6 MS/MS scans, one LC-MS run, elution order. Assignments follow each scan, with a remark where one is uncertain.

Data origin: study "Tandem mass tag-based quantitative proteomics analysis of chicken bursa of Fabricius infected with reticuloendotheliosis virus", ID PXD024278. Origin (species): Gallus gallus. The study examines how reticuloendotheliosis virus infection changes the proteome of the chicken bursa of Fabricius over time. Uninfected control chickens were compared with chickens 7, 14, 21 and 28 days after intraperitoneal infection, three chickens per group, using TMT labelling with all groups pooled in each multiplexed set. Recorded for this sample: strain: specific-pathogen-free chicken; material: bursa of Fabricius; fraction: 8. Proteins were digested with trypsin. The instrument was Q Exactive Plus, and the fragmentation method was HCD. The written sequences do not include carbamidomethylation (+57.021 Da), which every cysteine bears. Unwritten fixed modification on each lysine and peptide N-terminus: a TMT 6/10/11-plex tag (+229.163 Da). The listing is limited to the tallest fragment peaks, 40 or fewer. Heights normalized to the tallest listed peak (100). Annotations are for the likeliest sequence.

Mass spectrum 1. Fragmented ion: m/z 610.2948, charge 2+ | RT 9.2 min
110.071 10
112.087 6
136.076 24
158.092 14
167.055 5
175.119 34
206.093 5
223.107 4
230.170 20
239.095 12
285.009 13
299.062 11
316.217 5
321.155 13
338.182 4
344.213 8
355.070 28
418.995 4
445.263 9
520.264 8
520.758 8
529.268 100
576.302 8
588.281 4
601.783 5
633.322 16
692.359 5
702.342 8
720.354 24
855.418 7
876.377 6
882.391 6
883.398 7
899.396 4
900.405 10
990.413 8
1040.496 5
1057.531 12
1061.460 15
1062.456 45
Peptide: unidentified

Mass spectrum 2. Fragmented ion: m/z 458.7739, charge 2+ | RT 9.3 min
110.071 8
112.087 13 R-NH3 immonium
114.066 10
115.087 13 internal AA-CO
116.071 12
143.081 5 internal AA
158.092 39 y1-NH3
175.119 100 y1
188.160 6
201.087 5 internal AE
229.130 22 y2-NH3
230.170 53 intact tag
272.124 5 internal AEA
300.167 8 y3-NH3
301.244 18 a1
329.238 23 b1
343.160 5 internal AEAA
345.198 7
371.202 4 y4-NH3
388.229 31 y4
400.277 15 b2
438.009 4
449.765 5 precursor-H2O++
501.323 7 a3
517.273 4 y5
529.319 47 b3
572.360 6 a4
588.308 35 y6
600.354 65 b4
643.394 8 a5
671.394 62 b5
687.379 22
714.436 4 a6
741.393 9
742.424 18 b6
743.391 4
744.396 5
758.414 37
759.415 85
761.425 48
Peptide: VAEAAAR
Conf.: 0.90
Calculated monoisotopic mass: 915.5341 Da | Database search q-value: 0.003

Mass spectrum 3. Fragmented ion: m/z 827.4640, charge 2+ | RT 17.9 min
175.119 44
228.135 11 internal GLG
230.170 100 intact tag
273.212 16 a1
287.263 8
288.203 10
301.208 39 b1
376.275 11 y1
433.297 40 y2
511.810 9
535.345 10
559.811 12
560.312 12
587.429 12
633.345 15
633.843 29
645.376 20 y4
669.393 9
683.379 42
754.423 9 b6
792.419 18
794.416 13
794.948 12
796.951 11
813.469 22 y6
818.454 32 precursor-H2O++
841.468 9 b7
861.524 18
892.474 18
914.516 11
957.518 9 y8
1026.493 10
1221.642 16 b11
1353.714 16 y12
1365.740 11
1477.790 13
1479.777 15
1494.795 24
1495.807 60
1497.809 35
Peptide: APEGLGSPAPDGK
Conf.: 0.90
Calculated monoisotopic mass: 1652.9139 Da | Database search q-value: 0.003

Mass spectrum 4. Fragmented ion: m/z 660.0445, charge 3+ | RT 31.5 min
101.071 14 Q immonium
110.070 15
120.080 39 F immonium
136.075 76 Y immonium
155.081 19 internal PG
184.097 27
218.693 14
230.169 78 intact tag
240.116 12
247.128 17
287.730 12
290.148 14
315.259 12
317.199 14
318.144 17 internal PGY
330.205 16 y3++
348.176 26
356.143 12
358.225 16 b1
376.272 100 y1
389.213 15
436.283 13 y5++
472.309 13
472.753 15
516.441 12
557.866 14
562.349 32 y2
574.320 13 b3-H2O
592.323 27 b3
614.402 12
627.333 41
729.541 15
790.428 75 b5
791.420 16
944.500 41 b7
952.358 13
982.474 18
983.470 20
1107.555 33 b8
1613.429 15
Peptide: QFSPTPGYVIPWK
Conf.: 0.95
Calculated monoisotopic mass: 1977.1130 Da | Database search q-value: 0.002

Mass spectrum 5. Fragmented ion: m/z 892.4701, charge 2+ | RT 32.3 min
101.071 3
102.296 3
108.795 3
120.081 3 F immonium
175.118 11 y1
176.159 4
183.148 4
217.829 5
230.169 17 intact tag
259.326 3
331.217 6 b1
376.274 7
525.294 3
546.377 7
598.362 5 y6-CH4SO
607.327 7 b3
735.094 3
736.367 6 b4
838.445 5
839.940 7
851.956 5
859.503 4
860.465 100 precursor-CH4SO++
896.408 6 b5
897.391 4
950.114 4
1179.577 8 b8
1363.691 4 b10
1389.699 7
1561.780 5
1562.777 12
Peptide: TFEECILGLAM[Oxidation]VR
Conf.: 0.80
Competing matches: other 0.20

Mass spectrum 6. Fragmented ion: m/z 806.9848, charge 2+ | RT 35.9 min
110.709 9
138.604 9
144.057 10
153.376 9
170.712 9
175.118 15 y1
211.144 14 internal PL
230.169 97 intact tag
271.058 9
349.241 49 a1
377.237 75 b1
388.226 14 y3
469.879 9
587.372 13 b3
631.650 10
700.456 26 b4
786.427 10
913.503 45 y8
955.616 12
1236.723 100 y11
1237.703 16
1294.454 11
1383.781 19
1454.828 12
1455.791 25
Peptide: FPLLPSVLENVR
Conf.: 0.85
Competing matches: other 0.15
Calculated monoisotopic mass: 1611.9551 Da | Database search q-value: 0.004